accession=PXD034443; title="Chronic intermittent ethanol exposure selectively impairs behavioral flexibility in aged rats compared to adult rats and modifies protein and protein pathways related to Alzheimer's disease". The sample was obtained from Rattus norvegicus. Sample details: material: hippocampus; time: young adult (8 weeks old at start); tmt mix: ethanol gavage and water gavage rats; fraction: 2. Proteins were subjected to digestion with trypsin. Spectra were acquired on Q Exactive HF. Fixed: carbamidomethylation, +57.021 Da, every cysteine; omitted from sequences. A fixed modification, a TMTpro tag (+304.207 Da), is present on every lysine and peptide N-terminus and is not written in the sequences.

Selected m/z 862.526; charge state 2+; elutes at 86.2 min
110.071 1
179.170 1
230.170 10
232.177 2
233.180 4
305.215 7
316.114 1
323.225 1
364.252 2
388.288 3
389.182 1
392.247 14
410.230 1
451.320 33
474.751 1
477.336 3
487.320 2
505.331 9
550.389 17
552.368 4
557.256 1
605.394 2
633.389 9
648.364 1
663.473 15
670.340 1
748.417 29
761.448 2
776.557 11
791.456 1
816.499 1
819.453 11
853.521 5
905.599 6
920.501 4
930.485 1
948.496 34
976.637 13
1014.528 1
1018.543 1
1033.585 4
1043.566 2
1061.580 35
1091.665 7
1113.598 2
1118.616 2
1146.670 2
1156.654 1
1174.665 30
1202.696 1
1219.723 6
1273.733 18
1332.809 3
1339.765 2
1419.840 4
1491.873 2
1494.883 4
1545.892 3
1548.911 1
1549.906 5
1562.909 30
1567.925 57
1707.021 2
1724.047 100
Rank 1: SIQDAELLVK, probability 0.99
PTMs: only the fixed ones
Calculated mass: 1723.0377 Da
Share of listed intensity explained: 74%
Cleavages seen: 9 of 9
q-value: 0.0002
From protein: Microtubule-actin cross-linking factor 1 (Macf1, D3ZHV2)
Location: 1165-1174
Protein's organism: Rattus norvegicus
Neutral mass: 1723.037 Da
Residues whose order the peaks leave open: none
Interpreted peaks:
451.320,y1
550.389,y2
663.473,y3
776.557,y4
905.599,y5
976.637,y6
1091.665,y7
1219.723,y8
1332.809,y9
392.247,b1
505.331,b2
633.389,b3
748.417,b4
819.453,b5
948.496,b6
1061.580,b7
1174.665,b8
1273.733,b9
1202.696,y8-NH3
487.320,b2-H2O
930.485,b6-H2O
1043.566,b7-H2O
1156.654,b8-H2O
364.252,a1
477.336,a2
605.394,a3
791.456,a5
920.501,a6
1033.585,a7
1146.670,a8
853.521,prec-H2O++
1724.047,prec
316.114,internal-DAE
305.215,intact tag